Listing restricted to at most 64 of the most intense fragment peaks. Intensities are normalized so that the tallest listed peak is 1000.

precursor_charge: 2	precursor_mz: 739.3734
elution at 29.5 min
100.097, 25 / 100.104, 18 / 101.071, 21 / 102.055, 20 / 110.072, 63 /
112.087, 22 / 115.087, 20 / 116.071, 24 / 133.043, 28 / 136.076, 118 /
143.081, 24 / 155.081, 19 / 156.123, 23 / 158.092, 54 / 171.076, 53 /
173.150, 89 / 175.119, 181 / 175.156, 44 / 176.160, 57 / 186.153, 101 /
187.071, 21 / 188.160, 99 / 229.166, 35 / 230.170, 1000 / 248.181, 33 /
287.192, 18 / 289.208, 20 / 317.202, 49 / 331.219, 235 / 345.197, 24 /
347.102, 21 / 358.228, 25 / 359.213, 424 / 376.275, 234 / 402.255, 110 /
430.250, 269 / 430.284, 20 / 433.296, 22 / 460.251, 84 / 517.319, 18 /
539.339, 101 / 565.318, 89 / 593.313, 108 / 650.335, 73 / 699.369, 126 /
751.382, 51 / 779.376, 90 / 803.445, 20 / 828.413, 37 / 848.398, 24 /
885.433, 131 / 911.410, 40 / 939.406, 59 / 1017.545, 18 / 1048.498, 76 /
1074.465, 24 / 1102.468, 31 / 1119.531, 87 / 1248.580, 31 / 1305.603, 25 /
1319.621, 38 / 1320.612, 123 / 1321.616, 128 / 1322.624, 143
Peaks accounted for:
y1 +K(tmt)	376.28
y2 +Y	539.34
y3 +C(cam)	699.37
y4 +E	828.41
y5 +G	885.43
y6 +Y	1048.50
y7 +A	1119.53
b1 +(tmt)-E	359.21
b2 +A	430.25
b3 +Y	593.31
b4 +G	650.34
b5 +E	779.38
b6 +C(cam)	939.41
b7 +Y	1102.47
a1	331.22
a2	402.26
a3	565.32
a5	751.38
a6	911.41
internal GE	187.07
internal GEC(cam)	347.10
Imm-E	102.06
Imm-C(cam)	133.04
Imm-Y	136.08
intact tag	230.17
Best candidate: (tmt)-EAYGEC(cam)YK(tmt)
Confidence: firm
Other candidates: nothing close
Mods: a TMT 6/10/11-plex tag on the N-terminus, carbamidomethylation on C6 and a TMT 6/10/11-plex tag on K8
Formula: C60[13C]8H102N12[15N]2O20S
Theoretical neutral mass: 1476.7325 Da
Explained intensity: 66%
Cleavages seen: 7 of 7
From protein: Collagen alpha-2(VI) chain (COL6A2, P12110)
Precursor neutral mass: 1476.732 Da
Order taken from the database: none

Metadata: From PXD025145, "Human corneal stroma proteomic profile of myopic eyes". Sample from Homo sapiens. Recorded for this sample: run type: fraction series; material: corneal stroma tissue (surgical lenticule); clinical group: myopia; tmt channels: low myopia (3 pools) and high myopia (3 pools); fraction: fraction 2. The proteins were cleaved with trypsin. How were the spectra acquired? On Q Exactive, using HCD.